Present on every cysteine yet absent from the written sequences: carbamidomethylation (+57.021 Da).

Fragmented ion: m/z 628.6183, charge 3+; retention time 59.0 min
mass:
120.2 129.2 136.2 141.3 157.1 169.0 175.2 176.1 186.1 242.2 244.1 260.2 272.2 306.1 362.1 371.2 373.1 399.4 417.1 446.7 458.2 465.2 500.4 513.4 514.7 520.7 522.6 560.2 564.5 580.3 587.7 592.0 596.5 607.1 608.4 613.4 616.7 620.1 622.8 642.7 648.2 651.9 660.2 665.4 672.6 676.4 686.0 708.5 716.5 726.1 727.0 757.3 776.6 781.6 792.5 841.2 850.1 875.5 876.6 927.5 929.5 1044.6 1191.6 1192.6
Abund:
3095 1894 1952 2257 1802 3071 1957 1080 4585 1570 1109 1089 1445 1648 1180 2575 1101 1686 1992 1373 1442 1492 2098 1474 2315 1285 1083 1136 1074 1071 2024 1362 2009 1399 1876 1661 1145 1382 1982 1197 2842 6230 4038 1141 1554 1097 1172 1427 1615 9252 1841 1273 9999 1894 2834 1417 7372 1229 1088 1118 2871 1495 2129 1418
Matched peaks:
175.2 → y1 +R
272.2 → y2 +P
371.2 → y3 +V
500.4 → y4 +E
792.5 → y6 +YE
929.5 → y7 +H
465.2 → y7^2
1044.6 → y8 +D
1191.6 → y9 +F
596.5 → y9^2
660.2 → y10^2 +Q
726.1 → y11^2 +M
776.6 → y12^2 +T
850.1 → y13^2 +F
186.1 → b2 +AN
757.3 → b12^2
157.1 → y1-H2O
417.1 → b4-NH3
676.4 → b6-NH3
622.8 → prec-H2O^3
120.2 → immonium F
136.2 → immonium Y
1192.6 → y9 M+1
Shortlist:
* ANFTMQFDHYEEVPR, high
Modified residues: none
Theoretical neutral mass: 1882.8308 Da
Precursor mass error: +1.2 ppm
Protein match: Elongation factor G (fusA, A9W4P8)
Location: 666-680
Protein's organism: Methylorubrum extorquens

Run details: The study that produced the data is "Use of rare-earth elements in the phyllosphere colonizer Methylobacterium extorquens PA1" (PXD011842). The analysed material came from Methylorubrum extorquens PA1. Cells lysed in 8 M urea by sonication, reduced with TCEP, alkylated with iodoacetamide, trypsin-digested, C18-desalted; nanoLC on a 50 cm EASY-Spray C18 column, Orbitrap Fusion DDA top-speed with HCD and ion-trap MS2. Sample details: strain: PA1; material: bacterial cells. Proteolysis: trypsin. Instrument = Orbitrap Fusion; fragmentation = HCD. Fragment m/z values are accurate only to about 0.5.